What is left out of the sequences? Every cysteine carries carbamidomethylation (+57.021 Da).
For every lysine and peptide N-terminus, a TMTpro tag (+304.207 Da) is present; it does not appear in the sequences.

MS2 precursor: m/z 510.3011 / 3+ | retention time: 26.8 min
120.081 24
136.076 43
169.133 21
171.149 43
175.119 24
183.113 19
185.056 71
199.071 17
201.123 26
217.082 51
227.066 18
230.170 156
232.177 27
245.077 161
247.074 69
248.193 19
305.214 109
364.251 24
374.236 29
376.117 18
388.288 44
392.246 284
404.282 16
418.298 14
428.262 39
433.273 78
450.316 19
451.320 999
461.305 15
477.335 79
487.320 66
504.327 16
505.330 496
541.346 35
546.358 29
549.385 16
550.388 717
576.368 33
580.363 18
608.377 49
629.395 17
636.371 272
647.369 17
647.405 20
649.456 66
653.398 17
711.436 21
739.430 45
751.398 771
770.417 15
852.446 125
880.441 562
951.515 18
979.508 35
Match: SLMDEVVK, probability 0.99
PTMs: only the fixed ones; Chemical formula: C55[13C]14H119N11[15N]4O20S; Calculated monoisotopic mass: 1527.8828 Da; Mass error: -0.8 ppm; Explained intensity: 83%; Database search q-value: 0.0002; Species: Mus musculus; Neutral mass: 1527.881 Da; Stretches of unproven order: none
Assigned peaks:
  451.320 y1 +K
  550.388 y2 +V
  649.456 y3 +V
  392.246 b1 +S
  505.330 b2 +L
  636.371 b3 +M
  751.398 b4 +D
  880.441 b5 +E
  979.508 b6 +V
  487.320 b2-H2O
  364.251 a1
  477.335 a2
  608.377 a3
  852.446 a5
  951.515 a6
  217.082 int DE-CO
  227.066 int DE-H2O
  245.077 int DE
  247.074 int MD
  376.117 int MDE
  305.214 tag ion

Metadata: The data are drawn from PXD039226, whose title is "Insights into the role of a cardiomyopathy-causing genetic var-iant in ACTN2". Material from Mus musculus was analysed. The digesting enzyme was trypsin. The spectra were recorded on Q Exactive HF.